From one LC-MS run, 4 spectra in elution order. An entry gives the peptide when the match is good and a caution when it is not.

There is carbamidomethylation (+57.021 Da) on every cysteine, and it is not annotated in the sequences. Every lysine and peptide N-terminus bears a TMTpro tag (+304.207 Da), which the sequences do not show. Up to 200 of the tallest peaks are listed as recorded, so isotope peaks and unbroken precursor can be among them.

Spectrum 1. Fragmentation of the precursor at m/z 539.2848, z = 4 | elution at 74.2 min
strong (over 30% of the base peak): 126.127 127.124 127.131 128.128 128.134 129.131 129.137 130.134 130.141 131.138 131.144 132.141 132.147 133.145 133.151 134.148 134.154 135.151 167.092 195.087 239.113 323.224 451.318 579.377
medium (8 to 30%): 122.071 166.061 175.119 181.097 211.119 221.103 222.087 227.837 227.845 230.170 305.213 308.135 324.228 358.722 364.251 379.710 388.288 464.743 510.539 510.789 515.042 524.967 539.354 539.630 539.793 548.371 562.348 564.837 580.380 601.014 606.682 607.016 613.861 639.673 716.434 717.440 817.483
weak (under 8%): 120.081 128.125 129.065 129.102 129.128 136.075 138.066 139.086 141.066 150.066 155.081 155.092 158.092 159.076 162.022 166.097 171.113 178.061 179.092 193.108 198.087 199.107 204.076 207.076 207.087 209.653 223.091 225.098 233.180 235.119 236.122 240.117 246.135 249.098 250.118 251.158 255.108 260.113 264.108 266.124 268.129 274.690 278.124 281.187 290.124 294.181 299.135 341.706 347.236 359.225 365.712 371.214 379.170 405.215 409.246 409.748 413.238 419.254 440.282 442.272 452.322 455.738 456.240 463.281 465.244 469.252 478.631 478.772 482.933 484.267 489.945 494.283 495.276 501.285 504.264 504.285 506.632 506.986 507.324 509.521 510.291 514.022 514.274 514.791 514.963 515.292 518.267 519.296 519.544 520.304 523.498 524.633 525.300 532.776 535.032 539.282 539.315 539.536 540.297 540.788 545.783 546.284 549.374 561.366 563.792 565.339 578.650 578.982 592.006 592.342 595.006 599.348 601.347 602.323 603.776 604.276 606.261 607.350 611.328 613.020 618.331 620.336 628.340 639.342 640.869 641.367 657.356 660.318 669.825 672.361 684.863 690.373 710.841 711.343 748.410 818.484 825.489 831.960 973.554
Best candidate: THSAGTS[Phospho]PTITHQK
Confidence: fair, 65%
Not ruled out: THSAGT[Phospho]SPTITHQK (speculative, 15%); THS[Phospho]AGTSPTITHQK (speculative, 5%); T[Phospho]HSAGTSPTITHQK (speculative, 5%)
Same sequence; the site is what is uncertain.
Ions assigned (top candidate):
| m/z | ion |
|---|---|
| 128.128 | reporter ion |
| 129.131 | reporter ion |
| 130.134 | reporter ion |
| 130.141 | reporter ion |
| 132.141 | reporter ion |
| 132.147 | reporter ion |
| 135.151 | reporter ion |
| 134.148 | reporter ion |
| 128.134 | reporter ion |
| 129.137 | reporter ion |
| 131.138 | reporter ion |
| 131.144 | reporter ion |
| 127.124 | reporter ion |
| 133.151 | reporter ion |
| 133.145 | reporter ion |
| 451.318 | y1+ |
| 126.127 | reporter ion |
| 134.154 | reporter ion |
| 127.131 | reporter ion |
| 579.377 | y2+ |
| 305.213 | whole tag |
| 358.722 | y3++ |
| 562.348 | y2-NH3+ |
| 464.743 | b7-H3PO4++ |
| 716.434 | y3+ |
| 580.380 | y2+ 13C |
| 515.042 | precursor-H3PO4++++ 13C |
| 379.710 | b5++ |
| 564.837 | y7++ |
| 717.440 | y3+ 13C |
| 817.483 | y4+ |
| 565.339 | y7++ 13C |
| 539.536 | precursor++++ 13C |
| 409.246 | y4++ |
| 452.322 | y1+ 13C |
| 539.282 | precursor++++ |
| 515.292 | precursor-H3PO4++++ 13C2 |
| 603.776 | b9-H2O++ |
| 535.032 | precursor-NH3++++ |
| 514.791 | precursor-H3PO4++++ |
| 710.841 | b11-H2O++ |
| 711.343 | b11-H2O++ 13C |
| 359.225 | y3++ 13C |
| 409.748 | y4++ 13C |
| 129.128 | reporter ion |
| 465.244 | b7-H3PO4++ 13C |
| 818.484 | y4+ 13C |
| 128.125 | reporter ion |
| 604.276 | b9-H2O++ 13C |
| 620.336 | b10-H3PO4++ |
| 599.348 | y8-H3PO4++ |
| 563.792 | b9-H3PO4++ |
| 561.366 | y2-H2O+ |
| 660.318 | b10-H2O++ |
| 413.238 | int. PTIT |

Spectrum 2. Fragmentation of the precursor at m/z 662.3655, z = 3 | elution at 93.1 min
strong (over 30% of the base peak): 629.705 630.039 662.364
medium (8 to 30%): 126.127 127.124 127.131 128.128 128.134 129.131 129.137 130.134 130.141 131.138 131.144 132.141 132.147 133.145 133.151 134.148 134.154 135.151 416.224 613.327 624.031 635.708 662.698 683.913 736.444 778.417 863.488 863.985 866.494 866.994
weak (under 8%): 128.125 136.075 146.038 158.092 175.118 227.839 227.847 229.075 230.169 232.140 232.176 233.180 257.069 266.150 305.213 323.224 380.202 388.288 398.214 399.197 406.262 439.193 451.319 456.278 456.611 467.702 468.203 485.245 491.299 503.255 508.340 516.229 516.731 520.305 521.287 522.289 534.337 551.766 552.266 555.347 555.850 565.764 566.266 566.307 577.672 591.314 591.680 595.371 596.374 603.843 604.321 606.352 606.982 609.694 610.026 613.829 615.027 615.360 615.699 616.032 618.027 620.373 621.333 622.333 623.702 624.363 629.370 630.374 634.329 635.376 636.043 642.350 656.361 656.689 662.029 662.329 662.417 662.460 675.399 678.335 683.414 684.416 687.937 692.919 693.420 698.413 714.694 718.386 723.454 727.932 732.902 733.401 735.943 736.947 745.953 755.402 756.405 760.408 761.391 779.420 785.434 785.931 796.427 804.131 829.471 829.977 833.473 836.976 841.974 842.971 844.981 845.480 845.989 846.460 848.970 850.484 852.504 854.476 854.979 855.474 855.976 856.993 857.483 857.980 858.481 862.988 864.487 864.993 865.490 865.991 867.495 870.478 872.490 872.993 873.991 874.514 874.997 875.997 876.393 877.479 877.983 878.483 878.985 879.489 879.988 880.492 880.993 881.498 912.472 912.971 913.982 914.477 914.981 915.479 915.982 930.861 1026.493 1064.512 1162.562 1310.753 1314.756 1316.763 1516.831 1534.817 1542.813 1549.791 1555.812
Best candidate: TDKRPPVS[Phospho]PSGR
Confidence: firm, 99%
Not ruled out: none close
Ions assigned:
| m/z | ion |
|---|---|
| 629.705 | precursor-H3PO4+++ |
| 630.039 | precursor-H3PO4+++ 13C |
| 662.364 | precursor+++ |
| 128.134 | reporter ion |
| 129.137 | reporter ion |
| 127.131 | reporter ion |
| 126.127 | reporter ion |
| 133.151 | reporter ion |
| 130.134 | reporter ion |
| 135.151 | reporter ion |
| 133.145 | reporter ion |
| 128.128 | reporter ion |
| 134.154 | reporter ion |
| 132.147 | reporter ion |
| 129.131 | reporter ion |
| 134.148 | reporter ion |
| 130.141 | reporter ion |
| 131.144 | reporter ion |
| 416.224 | y4+ |
| 131.138 | reporter ion |
| 132.141 | reporter ion |
| 127.124 | reporter ion |
| 736.444 | b8-H3PO4++ |
| 662.698 | precursor+++ 13C |
| 683.913 | y10-H3PO4++ |
| 778.417 | y8-H3PO4+ |
| 521.287 | b2+ |
| 555.347 | b4++ |
| 175.118 | y1+ |
| 630.374 | precursor-H3PO4+++ 13C2 |
| 684.416 | y10-H3PO4++ 13C |
| 305.213 | whole tag |
| 736.947 | b8-H3PO4++ 13C |
| 779.420 | y8-H3PO4+ 13C |
| 232.140 | y2+ |
| 656.361 | precursor-H2O+++ |
| 158.092 | y1-NH3+ |
| 406.262 | b1+ |
| 485.245 | y5-H3PO4+ |
| 733.401 | y10++ 13C |
| 732.902 | y10++ |
| 856.993 | b11-H3PO4++ |
| 785.434 | b8++ |
| 398.214 | y4-H2O+ |
| 877.479 | b10++ |
| 876.393 | y8+ |
| 522.289 | b2+ 13C |
| 555.850 | b4++ 13C |
| 128.125 | reporter ion |
| 785.931 | b8++ 13C |
| 399.197 | y4-NH3+ |

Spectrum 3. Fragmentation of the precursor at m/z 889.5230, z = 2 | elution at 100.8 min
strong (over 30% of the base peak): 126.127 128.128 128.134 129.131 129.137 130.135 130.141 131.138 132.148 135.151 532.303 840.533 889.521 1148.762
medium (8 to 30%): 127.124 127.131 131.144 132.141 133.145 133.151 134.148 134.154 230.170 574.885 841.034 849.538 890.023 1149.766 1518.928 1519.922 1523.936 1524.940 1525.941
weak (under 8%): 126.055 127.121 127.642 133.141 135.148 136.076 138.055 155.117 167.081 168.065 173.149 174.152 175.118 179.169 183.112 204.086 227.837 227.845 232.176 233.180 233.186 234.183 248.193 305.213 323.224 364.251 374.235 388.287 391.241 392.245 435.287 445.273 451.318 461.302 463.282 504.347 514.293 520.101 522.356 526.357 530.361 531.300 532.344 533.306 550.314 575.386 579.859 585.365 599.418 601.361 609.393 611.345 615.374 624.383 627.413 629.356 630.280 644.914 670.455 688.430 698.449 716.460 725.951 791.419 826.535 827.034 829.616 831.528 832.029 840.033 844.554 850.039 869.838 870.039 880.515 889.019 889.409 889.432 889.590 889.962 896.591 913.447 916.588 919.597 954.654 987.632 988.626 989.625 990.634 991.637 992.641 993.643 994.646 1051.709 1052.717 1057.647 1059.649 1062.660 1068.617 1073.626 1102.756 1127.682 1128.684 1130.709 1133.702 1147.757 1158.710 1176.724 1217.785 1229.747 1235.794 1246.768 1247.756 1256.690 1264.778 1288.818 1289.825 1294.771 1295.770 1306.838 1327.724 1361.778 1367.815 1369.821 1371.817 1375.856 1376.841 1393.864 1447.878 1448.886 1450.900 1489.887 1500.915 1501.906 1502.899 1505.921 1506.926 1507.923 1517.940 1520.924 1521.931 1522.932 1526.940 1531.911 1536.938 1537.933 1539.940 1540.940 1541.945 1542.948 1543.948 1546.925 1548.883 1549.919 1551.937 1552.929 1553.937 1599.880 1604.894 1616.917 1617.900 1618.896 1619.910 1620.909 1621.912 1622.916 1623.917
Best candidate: SAS[Phospho]PPKAK
Confidence: firm, 99%
Not ruled out: none close
Ions assigned:
| m/z | ion |
|---|---|
| 840.533 | precursor-H3PO4++ |
| 129.131 | reporter ion |
| 128.128 | reporter ion |
| 889.521 | precursor++ |
| 1148.762 | y5+ |
| 128.134 | reporter ion |
| 532.303 | b3-H3PO4+ |
| 126.127 | reporter ion |
| 129.137 | reporter ion |
| 135.151 | reporter ion |
| 131.138 | reporter ion |
| 132.148 | reporter ion |
| 130.135 | reporter ion |
| 130.141 | reporter ion |
| 134.148 | reporter ion |
| 134.154 | reporter ion |
| 131.144 | reporter ion |
| 133.151 | reporter ion |
| 127.131 | reporter ion |
| 127.124 | reporter ion |
| 132.141 | reporter ion |
| 841.034 | precursor-H3PO4++ 13C |
| 133.145 | reporter ion |
| 574.885 | y5++ |
| 890.023 | precursor++ 13C |
| 1149.766 | y5+ 13C |
| 451.318 | y1+ |
| 305.213 | whole tag |
| 1051.709 | y4+ |
| 392.245 | b1+ |
| 522.356 | y2+ |
| 463.282 | b2+ |
| 880.515 | precursor-H2O++ |
| 533.306 | b3-H3PO4+ 13C |
| 1229.747 | b7-H3PO4+ |
| 954.654 | y3+ |
| 1217.785 | y6-H3PO4+ |
| 1288.818 | y7-H3PO4+ |
| 627.413 | int. PPK |
| 1158.710 | b6-H3PO4+ |
| 630.280 | b3+ |
| 575.386 | y5++ 13C |
| 698.449 | int. PPKA |
| 629.356 | b4-H3PO4+ |
| 435.287 | a2+ |
| 644.914 | y7-H3PO4++ |
| 526.357 | y4++ |
| 364.251 | a1+ |
| 609.393 | y6-H3PO4++ |
| 579.859 | b6-H3PO4++ |
| 1052.717 | y4+ 13C |
| 1256.690 | b6+ |
| 530.361 | int. PK |
| 135.148 | reporter ion |
| 1289.825 | y7-H3PO4+ 13C |
| 1327.724 | b7+ |
| 445.273 | b2-H2O+ |
| 615.374 | b7-H3PO4++ |
| 127.121 | reporter ion |
| 133.141 | reporter ion |
| 504.347 | y2-H2O+ |

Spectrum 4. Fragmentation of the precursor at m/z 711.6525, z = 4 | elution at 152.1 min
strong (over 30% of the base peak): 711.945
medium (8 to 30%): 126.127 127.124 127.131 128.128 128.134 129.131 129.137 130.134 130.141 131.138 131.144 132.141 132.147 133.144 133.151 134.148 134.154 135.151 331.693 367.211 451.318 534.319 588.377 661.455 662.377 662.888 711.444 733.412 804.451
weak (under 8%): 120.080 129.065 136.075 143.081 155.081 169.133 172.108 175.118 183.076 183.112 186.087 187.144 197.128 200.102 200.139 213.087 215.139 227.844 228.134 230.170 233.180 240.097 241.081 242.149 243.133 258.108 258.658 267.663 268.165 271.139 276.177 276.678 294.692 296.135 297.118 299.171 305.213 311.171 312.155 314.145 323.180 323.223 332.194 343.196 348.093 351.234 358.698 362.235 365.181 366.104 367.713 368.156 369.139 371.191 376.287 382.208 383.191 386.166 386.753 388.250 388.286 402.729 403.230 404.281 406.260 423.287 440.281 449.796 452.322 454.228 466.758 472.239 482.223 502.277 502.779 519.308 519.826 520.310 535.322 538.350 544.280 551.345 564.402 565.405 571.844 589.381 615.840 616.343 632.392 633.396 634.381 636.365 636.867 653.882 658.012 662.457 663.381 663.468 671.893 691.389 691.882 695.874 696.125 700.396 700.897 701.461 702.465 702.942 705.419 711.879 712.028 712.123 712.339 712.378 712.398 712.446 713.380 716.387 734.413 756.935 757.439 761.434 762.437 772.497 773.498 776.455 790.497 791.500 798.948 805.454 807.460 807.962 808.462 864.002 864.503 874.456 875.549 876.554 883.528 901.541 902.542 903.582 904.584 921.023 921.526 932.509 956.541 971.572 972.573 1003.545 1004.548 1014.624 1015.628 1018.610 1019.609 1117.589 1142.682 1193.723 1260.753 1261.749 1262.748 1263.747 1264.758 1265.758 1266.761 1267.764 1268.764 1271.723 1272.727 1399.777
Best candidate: TQQAAQANITLQEQIEAIHK
Confidence: firm, 99%
Not ruled out: none close
Ions assigned:
| m/z | ion |
|---|---|
| 128.134 | reporter ion |
| 134.148 | reporter ion |
| 135.151 | reporter ion |
| 129.137 | reporter ion |
| 132.141 | reporter ion |
| 130.141 | reporter ion |
| 131.138 | reporter ion |
| 132.147 | reporter ion |
| 126.127 | reporter ion |
| 127.131 | reporter ion |
| 133.144 | reporter ion |
| 130.134 | reporter ion |
| 133.151 | reporter ion |
| 451.318 | y1+ |
| 131.144 | reporter ion |
| 129.131 | reporter ion |
| 128.128 | reporter ion |
| 588.377 | y2+ |
| 127.124 | reporter ion |
| 134.154 | reporter ion |
| 534.319 | b2+ |
| 804.451 | b5+ |
| 662.377 | b3+ |
| 733.412 | b4+ |
| 807.460 | y11++ |
| 701.461 | y3+ |
| 901.541 | y5+ |
| 406.260 | b1+ |
| 305.213 | whole tag |
| 807.962 | y11++ 13C |
| 772.497 | y4+ |
| 452.322 | y1+ 13C |
| 756.935 | y10++ |
| 932.509 | b6+ |
| 589.381 | y2+ 13C |
| 1014.624 | y6+ |
| 663.381 | b3+ 13C |
| 691.882 | y9-NH3++ |
| 700.396 | y9++ |
| 805.454 | b5+ 13C |
| 734.413 | b4+ 13C |
| 1271.723 | y8+ |
| 636.365 | y8++ |
| 535.322 | b2+ 13C |
| 1003.545 | b7+ |
| 634.381 | a3+ |
| 902.542 | y5+ 13C |
| 773.498 | y4+ 13C |
| 1142.682 | y7+ |
| 1117.589 | b8+ |
| 294.692 | y2++ |
| 386.166 | int. QEQ |
| 921.023 | y13++ |
| 864.002 | y12++ |
| 700.897 | y9++ 13C |
| 956.541 | y14++ |
| 808.462 | y11++ 13C2 |
| 716.387 | b4-NH3+ |
| 702.465 | y3+ 13C |
| 705.419 | a4+ |
| 883.528 | y5-H2O+ |
| 271.139 | int. QAA |
| 371.191 | int. LQE |
| 368.156 | int. QEQ-H2O |
| 921.526 | y13++ 13C |
| 776.455 | a5+ |
| 314.145 | int. QAN |
| 691.389 | y9-H2O++ |
| 1015.628 | y6+ 13C |
| 472.239 | int. TLQE |
| 757.439 | y10++ 13C |
| 1399.777 | y9+ |
| 864.503 | y12++ 13C |
| 798.948 | y11-NH3++ |
| 1272.727 | y8+ 13C |
| 386.753 | y4++ |
| 351.234 | y3++ |
| 1004.548 | b7+ 13C |
| 636.867 | y8++ 13C |
| 343.196 | int. TLQ |
| 571.844 | y7++ |
| 299.171 | int. ANI |

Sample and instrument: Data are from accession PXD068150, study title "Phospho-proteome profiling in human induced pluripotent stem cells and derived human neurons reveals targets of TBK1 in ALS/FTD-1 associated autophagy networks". organism=Homo sapiens. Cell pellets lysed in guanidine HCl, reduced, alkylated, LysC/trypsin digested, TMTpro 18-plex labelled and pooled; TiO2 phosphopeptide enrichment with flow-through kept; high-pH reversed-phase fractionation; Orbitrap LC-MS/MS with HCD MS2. Proteins were cut into peptides with trypsin. Acquired with HCD fragmentation.